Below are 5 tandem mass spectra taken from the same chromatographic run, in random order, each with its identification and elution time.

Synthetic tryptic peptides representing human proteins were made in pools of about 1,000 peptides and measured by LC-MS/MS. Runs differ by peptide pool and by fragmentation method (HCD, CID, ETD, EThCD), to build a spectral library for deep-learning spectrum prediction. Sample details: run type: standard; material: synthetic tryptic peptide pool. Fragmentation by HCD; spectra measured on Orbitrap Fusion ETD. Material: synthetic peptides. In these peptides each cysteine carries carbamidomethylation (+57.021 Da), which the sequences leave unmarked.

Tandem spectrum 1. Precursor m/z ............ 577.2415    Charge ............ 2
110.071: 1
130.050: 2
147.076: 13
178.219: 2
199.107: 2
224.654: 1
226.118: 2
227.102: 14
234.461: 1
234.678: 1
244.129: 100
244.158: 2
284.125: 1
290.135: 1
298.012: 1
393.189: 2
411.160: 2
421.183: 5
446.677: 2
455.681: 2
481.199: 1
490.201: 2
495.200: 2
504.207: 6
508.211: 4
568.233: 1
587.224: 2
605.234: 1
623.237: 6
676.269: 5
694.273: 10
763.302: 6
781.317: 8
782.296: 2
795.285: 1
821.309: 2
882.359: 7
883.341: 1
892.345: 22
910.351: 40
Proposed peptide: PGEHSDASEPQ, almost certain
Ion assignments: immonium H at 110.07; y1-NH3 at 130.05; y1 at 147.08; y2-H2O at 226.12; y2-NH3 at 227.10; y2 at 244.13; b3 at 284.13; a4 at 393.19; int. GEHS at 411.16; b4 at 421.18; b9-H2O^2 at 446.68; b9^2 at 455.68; b5-H2O at 490.20; b10-H2O^2 at 495.20; b10^2 at 504.21; b5 at 508.21; precursor-H2O^2 at 568.23; b6-H2O at 605.23; b6 at 623.24; b7-H2O at 676.27; b7 at 694.27; b8-H2O at 763.30; b8 at 781.32; a9 at 882.36; b9-H2O at 892.35; b9 at 910.35
Recorded at 15.1 min

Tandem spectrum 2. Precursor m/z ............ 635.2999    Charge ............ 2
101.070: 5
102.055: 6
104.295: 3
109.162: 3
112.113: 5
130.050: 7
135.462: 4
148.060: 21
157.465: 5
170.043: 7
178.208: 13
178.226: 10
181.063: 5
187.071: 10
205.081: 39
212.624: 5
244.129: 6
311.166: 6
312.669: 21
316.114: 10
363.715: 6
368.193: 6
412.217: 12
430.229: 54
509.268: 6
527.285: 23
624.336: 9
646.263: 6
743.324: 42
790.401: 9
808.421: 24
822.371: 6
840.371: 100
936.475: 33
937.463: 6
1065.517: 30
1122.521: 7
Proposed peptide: KATEPPPSQEGE, almost certain
Ion assignments: immonium Q at 101.07; immonium E at 102.06; y1-H2O at 130.05; y1 at 148.06; y2-H2O at 187.07; y2 at 205.08; b6^2 at 312.67; y3-H2O at 316.11; b4-H2O at 412.22; b4 at 430.23; b5-H2O at 509.27; b5 at 527.29; b6 at 624.34; y6 at 646.26; y7 at 743.32; b8-H2O at 790.40; b8 at 808.42; y8-H2O at 822.37; y8 at 840.37; b9 at 936.48; b10 at 1065.52; b11 at 1122.52
Recorded at 11.1 min

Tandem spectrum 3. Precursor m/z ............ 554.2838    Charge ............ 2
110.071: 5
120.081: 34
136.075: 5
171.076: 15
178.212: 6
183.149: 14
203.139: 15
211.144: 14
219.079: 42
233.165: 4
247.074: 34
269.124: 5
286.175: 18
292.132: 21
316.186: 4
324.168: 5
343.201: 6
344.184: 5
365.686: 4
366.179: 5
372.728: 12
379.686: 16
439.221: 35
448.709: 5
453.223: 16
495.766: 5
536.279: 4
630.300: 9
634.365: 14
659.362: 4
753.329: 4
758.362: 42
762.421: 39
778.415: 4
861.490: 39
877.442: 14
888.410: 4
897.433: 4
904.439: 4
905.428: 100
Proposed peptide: N[+0.9840]MVQRQFIA, almost certain
Ion assignments: immonium F at 120.08; y2 at 203.14; a2 at 219.08; b2 at 247.07; b6^2 at 379.69; b7^2 at 453.22; b5 at 630.30; y5 at 634.37; b6 at 758.36; y6 at 762.42; y7 at 861.49; b7-NH3 at 888.41; b7 at 905.43
Recorded at 33.5 min

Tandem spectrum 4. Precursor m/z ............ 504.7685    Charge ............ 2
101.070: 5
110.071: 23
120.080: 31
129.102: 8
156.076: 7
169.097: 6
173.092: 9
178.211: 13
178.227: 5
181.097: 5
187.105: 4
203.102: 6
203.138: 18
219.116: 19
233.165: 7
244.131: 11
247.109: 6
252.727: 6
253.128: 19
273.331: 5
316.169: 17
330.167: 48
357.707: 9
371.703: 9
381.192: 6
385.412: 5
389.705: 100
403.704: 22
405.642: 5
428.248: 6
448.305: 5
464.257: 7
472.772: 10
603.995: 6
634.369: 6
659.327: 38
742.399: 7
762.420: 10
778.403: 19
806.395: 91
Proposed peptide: M[+15.9949]VQRQFIA, almost certain
Ion assignments: immonium Q at 101.07; immonium F at 120.08; y2 at 203.14; a2 at 219.12; b2 at 247.11; b5^2 at 330.17; b6^2 at 403.70; y5 at 634.37; b5 at 659.33; b6-CH4SO at 742.40; y6 at 762.42; a6 at 778.40; b6 at 806.40
Recorded at 28.5 min

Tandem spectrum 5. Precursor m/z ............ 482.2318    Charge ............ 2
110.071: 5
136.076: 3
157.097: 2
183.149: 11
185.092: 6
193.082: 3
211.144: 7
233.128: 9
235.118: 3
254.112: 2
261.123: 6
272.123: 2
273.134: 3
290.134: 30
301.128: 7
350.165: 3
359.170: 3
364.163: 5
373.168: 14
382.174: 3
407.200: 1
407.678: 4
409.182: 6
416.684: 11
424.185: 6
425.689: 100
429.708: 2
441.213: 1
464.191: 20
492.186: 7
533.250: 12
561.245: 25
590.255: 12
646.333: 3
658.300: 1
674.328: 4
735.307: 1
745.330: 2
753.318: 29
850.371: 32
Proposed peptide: LPYYHPSS, almost certain
Ion assignments: immonium H at 110.07; immonium Y at 136.08; int. PS-CO at 157.10; a2 at 183.15; int. PS at 185.09; y2 at 193.08; b2 at 211.14; int. PY-CO at 233.13; int. HP at 235.12; int. PY at 261.12; y3-H2O at 272.12; int. YH-CO at 273.13; y3 at 290.13; int. YH at 301.13; y4-H2O at 409.18; y7-H2O^2 at 416.68; int. PYY at 424.19; y7^2 at 425.69; b7^2 at 429.71; int. YYH at 464.19; int. PYYH at 561.25; y5 at 590.26; a5 at 646.33; int. PYYHP at 658.30; b5 at 674.33; y6-H2O at 735.31; int. PYYHPS at 745.33; y6 at 753.32; y7 at 850.37
Recorded at 26.1 min